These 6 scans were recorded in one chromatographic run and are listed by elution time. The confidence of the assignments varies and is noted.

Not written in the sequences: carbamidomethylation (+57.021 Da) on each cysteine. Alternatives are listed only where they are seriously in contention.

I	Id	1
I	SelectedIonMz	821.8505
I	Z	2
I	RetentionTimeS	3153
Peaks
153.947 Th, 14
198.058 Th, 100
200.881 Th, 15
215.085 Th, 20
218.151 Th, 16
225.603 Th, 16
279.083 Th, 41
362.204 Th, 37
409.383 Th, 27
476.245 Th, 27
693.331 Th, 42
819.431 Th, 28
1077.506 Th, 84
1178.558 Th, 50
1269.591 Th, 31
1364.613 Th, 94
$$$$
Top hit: MM(ox)GETEEETLNSQK - 55% / M(ox)MGETEEETLNSQK - 30%
Ions assigned for the first candidate: 215.09 -> b2-CH4SO | 279.08 -> b2 | 362.20 -> y3 | 476.25 -> y4 | 819.43 -> y7 | 1077.51 -> y9 | 1178.56 -> y10 | 1364.61 -> y12

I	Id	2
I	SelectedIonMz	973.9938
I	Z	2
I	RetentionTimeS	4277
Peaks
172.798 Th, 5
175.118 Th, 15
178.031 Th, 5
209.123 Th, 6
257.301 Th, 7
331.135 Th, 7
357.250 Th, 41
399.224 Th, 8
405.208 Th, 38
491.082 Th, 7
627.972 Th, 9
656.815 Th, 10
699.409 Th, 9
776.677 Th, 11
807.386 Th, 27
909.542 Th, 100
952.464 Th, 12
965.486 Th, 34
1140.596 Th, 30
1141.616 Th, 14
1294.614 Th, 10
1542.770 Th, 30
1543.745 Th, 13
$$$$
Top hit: LRELGVQAASDTVSDTER - 60%
Ions assigned: 175.12 -> y1 | 399.22 -> internal ELGV | 405.21 -> y3 | 807.39 -> y7 | 1140.60 -> b11 | 1542.77 -> b15

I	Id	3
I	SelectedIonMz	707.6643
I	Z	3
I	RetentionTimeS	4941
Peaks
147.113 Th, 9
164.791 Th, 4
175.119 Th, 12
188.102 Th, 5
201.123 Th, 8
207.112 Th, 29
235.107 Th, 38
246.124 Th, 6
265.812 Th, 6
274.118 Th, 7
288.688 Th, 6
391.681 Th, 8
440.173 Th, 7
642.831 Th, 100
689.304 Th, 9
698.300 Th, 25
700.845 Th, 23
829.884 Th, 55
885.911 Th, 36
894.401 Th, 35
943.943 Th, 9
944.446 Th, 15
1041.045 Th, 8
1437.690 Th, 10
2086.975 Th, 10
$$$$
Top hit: AYVEGSDDPEADLAEREVR - 90%
Mods: none; Precursor error: +2.5 ppm
Ions assigned: 175.12 -> y1 | 207.11 -> a2 | 235.11 -> b2 | 642.83 -> y11(2+) | 829.88 -> y15(2+) | 894.40 -> y16(2+) | 943.94 -> y17(2+) | 944.45 -> y17(2+) 13C

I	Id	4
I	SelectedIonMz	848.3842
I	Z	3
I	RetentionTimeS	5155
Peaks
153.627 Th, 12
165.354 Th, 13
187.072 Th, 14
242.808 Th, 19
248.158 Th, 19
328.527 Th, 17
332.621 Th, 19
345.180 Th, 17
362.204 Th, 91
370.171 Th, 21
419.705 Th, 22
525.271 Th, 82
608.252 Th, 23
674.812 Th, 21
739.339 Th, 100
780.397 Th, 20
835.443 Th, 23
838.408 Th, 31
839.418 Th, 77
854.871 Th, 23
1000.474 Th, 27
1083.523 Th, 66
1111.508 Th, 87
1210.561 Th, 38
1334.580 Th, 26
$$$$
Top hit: HTSINGEVSDAVGEM(ox)TNM(ox)IYGSAK - 90%
Mods: oxidation on M15 and oxidation on M18; Precursor error: -0.3 ppm
Ions assigned: 187.07 -> internal GE | 345.18 -> y4-NH3 | 362.20 -> y4 | 370.17 -> b7(2+) | 419.71 -> b8(2+) | 525.27 -> y5 | 739.34 -> b7 | 838.41 -> b8 | 1000.47 -> y9 | 1083.52 -> y10-CH4SO | 1111.51 -> b11 | 1210.56 -> b12

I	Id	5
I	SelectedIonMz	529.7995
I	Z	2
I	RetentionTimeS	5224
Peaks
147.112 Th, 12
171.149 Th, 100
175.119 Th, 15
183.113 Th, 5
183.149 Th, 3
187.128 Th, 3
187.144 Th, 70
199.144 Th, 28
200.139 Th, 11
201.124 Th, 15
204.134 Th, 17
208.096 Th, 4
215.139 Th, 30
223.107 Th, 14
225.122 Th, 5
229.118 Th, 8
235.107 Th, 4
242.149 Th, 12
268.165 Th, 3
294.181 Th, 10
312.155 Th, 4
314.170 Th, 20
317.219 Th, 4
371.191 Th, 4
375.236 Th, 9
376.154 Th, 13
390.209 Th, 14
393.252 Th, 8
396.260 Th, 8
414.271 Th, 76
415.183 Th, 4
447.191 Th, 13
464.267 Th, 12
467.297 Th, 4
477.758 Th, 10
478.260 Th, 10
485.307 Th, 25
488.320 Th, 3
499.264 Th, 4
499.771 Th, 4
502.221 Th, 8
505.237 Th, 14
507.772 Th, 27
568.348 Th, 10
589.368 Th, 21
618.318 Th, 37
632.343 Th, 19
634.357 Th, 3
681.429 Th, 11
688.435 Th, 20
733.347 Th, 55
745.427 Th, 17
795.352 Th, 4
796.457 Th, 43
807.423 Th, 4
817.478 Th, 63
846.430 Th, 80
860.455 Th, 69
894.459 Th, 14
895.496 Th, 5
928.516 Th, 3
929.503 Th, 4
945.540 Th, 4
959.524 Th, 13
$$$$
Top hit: VVDLM(ox)APLGK - 99%
Mods: oxidation on M5; Precursor error: +0.3 ppm
Ions assigned: 147.11 -> y1 | 171.15 -> a2 | 199.14 -> b2 | 204.13 -> y2 | 268.17 -> internal PLG | 314.17 -> b3 | 317.22 -> y3 | 376.15 -> internal DLM(ox) | 396.26 -> y4-H2O | 414.27 -> y4 | 447.19 -> internal DLM(ox)A | 485.31 -> y5 | 568.35 -> y6-CH4SO | 632.34 -> y6 | 681.43 -> y7-CH4SO | 745.43 -> y7 | 796.46 -> y8-CH4SO | 860.46 -> y8 | 959.52 -> y9
Further peaks fit a co-eluting peptide: TLLDIDNTR, charge 2, m/z 530.79; its peaks: 175.12 -> y1 | 215.14 -> b2 | 390.21 -> y3 | 505.24 -> y4 | 618.32 -> y5 | 733.35 -> y6 | 846.43 -> y7

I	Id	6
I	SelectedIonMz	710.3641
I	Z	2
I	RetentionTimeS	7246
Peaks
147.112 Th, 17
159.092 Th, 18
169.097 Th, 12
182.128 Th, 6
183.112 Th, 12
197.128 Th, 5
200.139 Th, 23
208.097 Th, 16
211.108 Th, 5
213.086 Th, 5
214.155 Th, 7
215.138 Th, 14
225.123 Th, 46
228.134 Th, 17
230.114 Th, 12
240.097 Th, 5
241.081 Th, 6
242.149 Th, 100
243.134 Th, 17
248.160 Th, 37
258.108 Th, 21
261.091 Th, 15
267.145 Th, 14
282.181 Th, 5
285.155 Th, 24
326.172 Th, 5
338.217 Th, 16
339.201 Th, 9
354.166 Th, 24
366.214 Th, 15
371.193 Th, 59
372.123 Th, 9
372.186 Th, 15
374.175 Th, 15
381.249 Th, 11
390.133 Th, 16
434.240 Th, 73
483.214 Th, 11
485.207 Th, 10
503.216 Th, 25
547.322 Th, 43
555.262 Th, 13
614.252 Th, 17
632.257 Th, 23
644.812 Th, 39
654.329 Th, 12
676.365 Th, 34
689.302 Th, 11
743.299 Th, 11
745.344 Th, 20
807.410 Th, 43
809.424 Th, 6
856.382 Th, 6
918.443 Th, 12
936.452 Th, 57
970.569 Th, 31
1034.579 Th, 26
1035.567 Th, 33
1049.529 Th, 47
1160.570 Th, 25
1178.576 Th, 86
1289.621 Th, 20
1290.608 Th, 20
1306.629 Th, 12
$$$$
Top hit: IQEIEMELWTK - 99%
Mods: none; Precursor error: +1.5 ppm
Ions assigned: 147.11 -> y1 | 159.09 -> immonium W | 214.16 -> a2 | 215.14 -> internal EI-CO | 225.12 -> b2-NH3 | 230.11 -> internal QE-CO | 240.10 -> internal QE-H2O | 242.15 -> b2 | 243.13 -> internal EI | 248.16 -> y2 | 258.11 -> internal QE | 261.09 -> internal EM | 354.17 -> b3-NH3 | 371.19 -> b3 | 372.12 -> internal EME-H2O | 374.18 -> internal IEM | 390.13 -> internal EME | 434.24 -> y3 | 503.22 -> internal EIEM | 547.32 -> y4 | 644.81 -> y10-H2O(2+) | 676.37 -> y5 | 807.41 -> y6 | 856.38 -> b7-NH3 | 918.44 -> y7-H2O | 936.45 -> y7 | 1049.53 -> y8 | 1160.57 -> y9-H2O | 1178.58 -> y9 | 1289.62 -> y10-NH3 | 1306.63 -> y10

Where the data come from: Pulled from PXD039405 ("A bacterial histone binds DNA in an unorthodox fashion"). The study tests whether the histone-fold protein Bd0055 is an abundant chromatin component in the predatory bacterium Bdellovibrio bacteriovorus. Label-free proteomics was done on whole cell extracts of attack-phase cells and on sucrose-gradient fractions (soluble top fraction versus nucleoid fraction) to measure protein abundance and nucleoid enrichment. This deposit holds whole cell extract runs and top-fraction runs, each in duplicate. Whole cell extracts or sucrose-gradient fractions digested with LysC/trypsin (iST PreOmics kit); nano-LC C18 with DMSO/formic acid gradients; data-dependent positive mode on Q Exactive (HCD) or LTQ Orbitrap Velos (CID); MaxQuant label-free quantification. Experimental condition: organism: Bdellovibrio bacteriovorus; material: cells; extract: whole cell extract; method: Q Exactive, HCD, 120 min gradient. Digestion of the proteins employed trypsin. Fragmented by HCD.